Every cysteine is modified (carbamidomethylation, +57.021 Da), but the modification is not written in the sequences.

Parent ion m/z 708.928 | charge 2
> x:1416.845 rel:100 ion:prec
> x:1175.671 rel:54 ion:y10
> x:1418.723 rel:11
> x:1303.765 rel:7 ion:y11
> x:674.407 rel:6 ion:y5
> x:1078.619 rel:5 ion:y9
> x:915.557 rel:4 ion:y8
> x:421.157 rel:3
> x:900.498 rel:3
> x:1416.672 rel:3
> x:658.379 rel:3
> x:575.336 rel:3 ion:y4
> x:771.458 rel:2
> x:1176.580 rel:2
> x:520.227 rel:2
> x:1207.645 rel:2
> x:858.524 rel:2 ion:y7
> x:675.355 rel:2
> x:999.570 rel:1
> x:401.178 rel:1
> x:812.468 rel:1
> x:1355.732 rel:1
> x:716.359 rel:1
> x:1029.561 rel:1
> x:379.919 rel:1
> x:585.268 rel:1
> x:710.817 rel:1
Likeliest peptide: LKPYGALVDK(hib)VK
Probability correct: 0.65
Close rivals: LKPYGALVDKVK(hib) - 0.20
Species: Mus musculus

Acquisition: In terms of species, the sample is from Mus musculus. Conditions of this sample: material: kidney. The peptides result from digestion with trypsin. Source instrument: timsTOF Pro. Where isotope peaks gave a fragment's charge, it was converted to its singly charged m/z.